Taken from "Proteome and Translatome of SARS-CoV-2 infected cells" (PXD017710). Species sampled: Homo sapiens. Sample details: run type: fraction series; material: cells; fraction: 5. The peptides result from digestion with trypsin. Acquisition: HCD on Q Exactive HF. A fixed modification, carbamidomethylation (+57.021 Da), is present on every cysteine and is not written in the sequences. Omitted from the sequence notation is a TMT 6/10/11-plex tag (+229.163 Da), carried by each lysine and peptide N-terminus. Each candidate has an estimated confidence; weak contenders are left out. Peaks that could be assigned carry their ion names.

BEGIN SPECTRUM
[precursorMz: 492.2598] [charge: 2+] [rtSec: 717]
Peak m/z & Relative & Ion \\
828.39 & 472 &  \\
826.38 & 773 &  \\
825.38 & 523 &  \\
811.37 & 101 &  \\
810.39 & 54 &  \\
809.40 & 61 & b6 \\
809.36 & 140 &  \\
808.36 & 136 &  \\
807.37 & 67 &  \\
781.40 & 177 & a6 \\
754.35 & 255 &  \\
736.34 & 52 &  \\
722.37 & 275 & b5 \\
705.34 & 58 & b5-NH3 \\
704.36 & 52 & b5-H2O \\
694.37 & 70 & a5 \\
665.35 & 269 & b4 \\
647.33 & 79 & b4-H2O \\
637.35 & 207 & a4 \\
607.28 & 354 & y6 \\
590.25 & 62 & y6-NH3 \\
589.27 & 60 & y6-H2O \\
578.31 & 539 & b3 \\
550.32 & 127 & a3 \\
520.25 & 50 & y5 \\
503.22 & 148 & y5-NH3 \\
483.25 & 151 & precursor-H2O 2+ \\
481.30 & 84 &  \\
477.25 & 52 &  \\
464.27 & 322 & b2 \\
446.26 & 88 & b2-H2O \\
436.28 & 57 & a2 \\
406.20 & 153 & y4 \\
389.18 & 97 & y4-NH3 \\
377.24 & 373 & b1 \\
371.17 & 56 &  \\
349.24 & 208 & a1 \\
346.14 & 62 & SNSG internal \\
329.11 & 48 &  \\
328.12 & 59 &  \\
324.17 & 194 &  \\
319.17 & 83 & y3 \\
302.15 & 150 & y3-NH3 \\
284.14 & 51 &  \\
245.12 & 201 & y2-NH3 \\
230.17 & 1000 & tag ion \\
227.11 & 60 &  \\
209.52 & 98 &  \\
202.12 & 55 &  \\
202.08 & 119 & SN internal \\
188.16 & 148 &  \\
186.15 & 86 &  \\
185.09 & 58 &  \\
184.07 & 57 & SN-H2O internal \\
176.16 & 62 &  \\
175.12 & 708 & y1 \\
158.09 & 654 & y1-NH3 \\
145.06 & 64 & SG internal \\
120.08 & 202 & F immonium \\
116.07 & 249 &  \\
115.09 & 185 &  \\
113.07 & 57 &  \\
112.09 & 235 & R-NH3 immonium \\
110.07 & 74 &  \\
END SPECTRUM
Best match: FSNSGSR
Assignment confidence: 99%
Modified residues: only the fixed ones
Molecular formula: C38[13C]4H67N12[15N]O14
Precursor error: +1.6 ppm
Explained intensity: 64%
Bonds covered: 6 of 6
Source protein: Phospholipase A2, membrane associated (PLA2G2A, P14555)
Organism: Homo sapiens
Order not fixed by the main ion series: none